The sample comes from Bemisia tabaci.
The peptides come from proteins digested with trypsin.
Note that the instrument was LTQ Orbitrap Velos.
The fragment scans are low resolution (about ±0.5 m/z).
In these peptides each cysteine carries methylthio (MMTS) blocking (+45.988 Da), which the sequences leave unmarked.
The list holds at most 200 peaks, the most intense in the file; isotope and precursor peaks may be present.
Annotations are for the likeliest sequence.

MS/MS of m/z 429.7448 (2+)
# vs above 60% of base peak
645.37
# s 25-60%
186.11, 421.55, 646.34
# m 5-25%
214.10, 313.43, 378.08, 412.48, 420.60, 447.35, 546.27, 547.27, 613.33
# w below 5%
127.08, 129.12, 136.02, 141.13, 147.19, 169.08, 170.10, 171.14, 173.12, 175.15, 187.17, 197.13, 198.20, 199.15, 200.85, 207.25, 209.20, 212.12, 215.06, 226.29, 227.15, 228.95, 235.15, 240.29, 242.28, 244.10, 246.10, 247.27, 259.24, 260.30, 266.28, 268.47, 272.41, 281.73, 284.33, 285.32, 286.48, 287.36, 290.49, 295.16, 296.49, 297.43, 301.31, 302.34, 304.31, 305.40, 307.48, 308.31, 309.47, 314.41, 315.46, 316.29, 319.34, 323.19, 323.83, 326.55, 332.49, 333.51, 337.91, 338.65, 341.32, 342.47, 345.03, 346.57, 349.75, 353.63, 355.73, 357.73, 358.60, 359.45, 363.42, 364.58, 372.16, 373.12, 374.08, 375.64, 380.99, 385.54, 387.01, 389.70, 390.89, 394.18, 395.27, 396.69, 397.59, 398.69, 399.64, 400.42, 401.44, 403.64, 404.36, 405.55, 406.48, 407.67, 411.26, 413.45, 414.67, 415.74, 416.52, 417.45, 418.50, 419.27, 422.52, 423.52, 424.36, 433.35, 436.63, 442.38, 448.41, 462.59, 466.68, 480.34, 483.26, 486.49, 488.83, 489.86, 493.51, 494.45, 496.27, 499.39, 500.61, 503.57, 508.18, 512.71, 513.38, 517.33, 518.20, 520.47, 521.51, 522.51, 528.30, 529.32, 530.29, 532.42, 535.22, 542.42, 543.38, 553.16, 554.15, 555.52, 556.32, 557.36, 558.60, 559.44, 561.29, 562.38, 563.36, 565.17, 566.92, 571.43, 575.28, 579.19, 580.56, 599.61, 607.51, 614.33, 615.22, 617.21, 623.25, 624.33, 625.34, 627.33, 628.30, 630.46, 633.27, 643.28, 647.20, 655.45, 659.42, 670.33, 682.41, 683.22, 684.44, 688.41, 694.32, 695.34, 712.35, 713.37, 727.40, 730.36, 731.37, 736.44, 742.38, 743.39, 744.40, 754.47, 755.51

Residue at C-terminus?
K, lysine.

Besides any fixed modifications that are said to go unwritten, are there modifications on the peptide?
None to report.

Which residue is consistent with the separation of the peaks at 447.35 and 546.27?
Between the peaks lies a gap of 98.92, matching valine (V), for which the residue mass is 99.07.

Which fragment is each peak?
| m/z | ion |
|---|---|
| 447.35 | y3 |
| 546.27 | y4 |
| 645.37 | y5 |
| 214.10 | b2 |
| 712.35 | b6 |
| 627.33 | y5-H2O |
| 186.11 | a2 |
| 420.60 | parent-H2O++ |
| 421.55 | parent-NH3++ |
| 448.41 | y3 13C |
| 628.30 | y5-H2O 13C |
| 646.34 | y5 13C |
| 713.37 | b6 13C |

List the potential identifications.
NVVVYHK
Confidence: 99%

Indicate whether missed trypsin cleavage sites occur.
No.

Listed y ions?
y3, y4 and y5.

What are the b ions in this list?
b2 and b6.